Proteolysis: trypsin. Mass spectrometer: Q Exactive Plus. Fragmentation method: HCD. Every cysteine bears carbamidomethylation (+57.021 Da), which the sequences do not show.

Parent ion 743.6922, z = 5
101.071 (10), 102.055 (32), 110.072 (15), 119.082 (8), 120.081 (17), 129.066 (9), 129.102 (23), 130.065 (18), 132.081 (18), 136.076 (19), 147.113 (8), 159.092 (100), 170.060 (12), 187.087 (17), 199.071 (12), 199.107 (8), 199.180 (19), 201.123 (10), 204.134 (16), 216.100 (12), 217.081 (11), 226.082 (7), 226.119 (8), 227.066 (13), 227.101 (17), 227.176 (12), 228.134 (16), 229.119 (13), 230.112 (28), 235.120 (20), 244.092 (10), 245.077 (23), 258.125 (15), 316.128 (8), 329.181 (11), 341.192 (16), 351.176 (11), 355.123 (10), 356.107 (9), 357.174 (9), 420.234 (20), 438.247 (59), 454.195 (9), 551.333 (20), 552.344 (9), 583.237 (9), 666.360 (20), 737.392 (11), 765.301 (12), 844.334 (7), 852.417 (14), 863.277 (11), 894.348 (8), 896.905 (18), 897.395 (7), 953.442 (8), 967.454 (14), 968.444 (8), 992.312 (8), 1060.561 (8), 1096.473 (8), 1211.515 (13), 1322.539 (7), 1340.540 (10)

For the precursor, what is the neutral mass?
The neutral mass is 3713.425 Da, from (m/z − 1.00728) × 5.

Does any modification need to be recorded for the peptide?
Yes; phosphorylation on S13 and phosphorylation on S15.

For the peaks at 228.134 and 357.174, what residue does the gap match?
They sit 129.040 apart, and that matches glutamate (E) (residue mass 129.043).

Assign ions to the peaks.
101.071  a2+
102.055  E immonium
110.072  H immonium
129.066  b2+
129.102  y1-H2O+
147.113  y1+
159.092  W immonium
199.107  internal PE-CO
201.123  internal VE-CO
204.134  y2+
216.100  internal EN-CO
217.081  internal ED-CO
226.082  internal EN-H2O
227.066  internal ED-H2O
227.101  internal PE
228.134  b3+
229.119  internal VE
235.120  internal PH
244.092  internal EN
245.077  internal ED
258.125  internal AW
316.128  internal WE
329.181  a4+
341.192  y3+
357.174  b4+
420.234  y4-H2O+
438.247  y4+
454.195  b5-NH3+
551.333  y5+
583.237  b6-NH3+
666.360  y6+
737.392  y7+
844.334  b8+
852.417  y8+
967.454  y9+
1096.473  y10+
1211.515  y11+
1322.539  y12-H2O+
1340.540  y12+

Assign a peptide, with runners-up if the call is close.
GAVENEEDLPELS[Phospho]DS[Phospho]GDEAAWEDEDDADLPHGK (99%)

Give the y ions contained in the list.
y1, y2, y3, y4, y5, y6, y7, y8, y9, y10, y11 and y12.

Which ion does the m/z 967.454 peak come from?
The peak at m/z 967.454 is y9+: the last 9 residues (DDADLPHGK), charge 1+.